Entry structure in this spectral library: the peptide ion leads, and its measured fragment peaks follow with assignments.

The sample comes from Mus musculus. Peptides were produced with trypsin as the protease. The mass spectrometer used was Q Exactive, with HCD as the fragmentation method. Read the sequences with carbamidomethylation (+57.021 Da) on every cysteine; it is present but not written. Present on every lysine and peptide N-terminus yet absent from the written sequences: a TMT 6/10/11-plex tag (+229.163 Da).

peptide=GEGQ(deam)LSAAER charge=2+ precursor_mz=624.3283
102.0555 <10> [imm E] / 110.0717 <7> / 112.0873 <5> [imm R-NH3] / 114.0916 <6> /
116.0709 <13> / 142.0865 <13> / 144.1020 <7> / 146.0450 <4> /
146.0814 <6> / 158.0925 <10> [y1-NH3] / 158.1178 <100> / 160.0972 <9> /
170.1176 <10> / 172.1331 <5> / 175.1192 <44> [y1] / 184.1335 <15> /
186.0763 <47> / 188.1283 <47> / 188.1598 <5> / 200.1283 <9> /
202.1443 <10> / 228.1594 <5> / 230.1389 <7> / 230.1705 <31> [whole tag] /
244.1541 <8> / 262.1655 <7> / 269.1248 <5> / 271.2017 <7> /
274.1657 <8> / 287.1919 <5> [b1] / 302.1968 <5> / 305.1711 <8> /
317.1708 <6> / 321.1659 <5> / 329.1710 <10> / 333.2024 <11> /
347.2175 <10> / 349.1600 <8> / 373.1978 <13> / 375.2495 <14> /
376.2764 <14> / 377.1918 <19> / 388.2385 <7> [a2] / 392.7053 <6> /
416.2337 <10> [b2] / 473.2549 <5> [b3] / 509.3186 <11> / 553.3074 <7> /
602.2986 <21> [b4] / 603.3608 <10> / 607.3177 <9> / 615.3198 <5> [parent-H2O^2] /
616.3520 <12> / 646.3533 <9> [y6] / 715.3797 <9> [b5] / 784.4036 <7> [b6-H2O] /
802.4177 <9> [b6] / 832.4166 <7> [y8] / 873.4515 <10> [b7] / 944.4890 <5> [b8] /
1073.5062 <5> / 1089.5181 <5> / 1090.5145 <13> / 1092.5242 <11>
Confidence: 99%

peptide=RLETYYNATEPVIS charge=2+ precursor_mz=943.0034
110.0717 <6> / 136.0759 <27> [imm Y] / 169.1338 <100> / 181.0977 <5> /
185.1652 <8> / 186.0878 <4> / 197.1288 <100> / 213.0873 <4> /
213.1602 <4> / 219.1342 <20> [y2] / 227.1030 <8> / 230.1705 <29> [whole tag] /
267.0976 <7> / 269.1250 <5> / 278.1139 <4> / 280.1662 <4> /
310.2130 <14> [int. PVI] / 328.1511 <6> [int. TEP] / 344.2498 <8> / 376.2764 <10> /
386.2731 <6> [b1] / 415.2546 <7> [y4] / 432.7608 <6> / 446.7593 <5> /
514.2925 <7> / 528.2908 <14> / 571.3151 <7> / 585.3120 <57> [b7^2] /
606.8330 <8> / 607.3328 <10> / 620.8307 <26> [b8^2] / 621.3312 <27> [b8^2 13C] /
628.3986 <7> [b3] / 649.3438 <13> / 653.8340 <5> / 654.3394 <7> /
657.3582 <5> / 662.3483 <31> [b9-H2O^2] / 662.8508 <33> [b9-H2O^2 13C] / 671.3535 <11> [b9^2] /
671.8559 <14> [b9^2 13C] / 712.4216 <7> [b4-NH3] / 714.3641 <4> / 722.3806 <7> /
726.8685 <11> [b10-H2O^2] / 727.3708 <14> [b10-H2O^2 13C] / 735.8752 <15> [b10^2] / 784.3989 <8> [b11^2] /
784.9026 <13> [b11^2 13C] / 864.5166 <6> [a5] / 875.4839 <11> [b5-NH3] / 879.4619 <6> /
892.5104 <9> [b5] / 1027.5779 <5> / 1056.5762 <4> / 1169.6185 <7> [b7] /
1170.6207 <8> [b7 13C] / 1212.6512 <4> [a8] / 1213.6693 <5> / 1240.6500 <4> [b8] /
1442.7523 <6> [a10] / 1443.7533 <8> [a10 13C] / 1470.7502 <6> [b10] / 1471.7526 <7> [b10 13C]
Confidence: 99%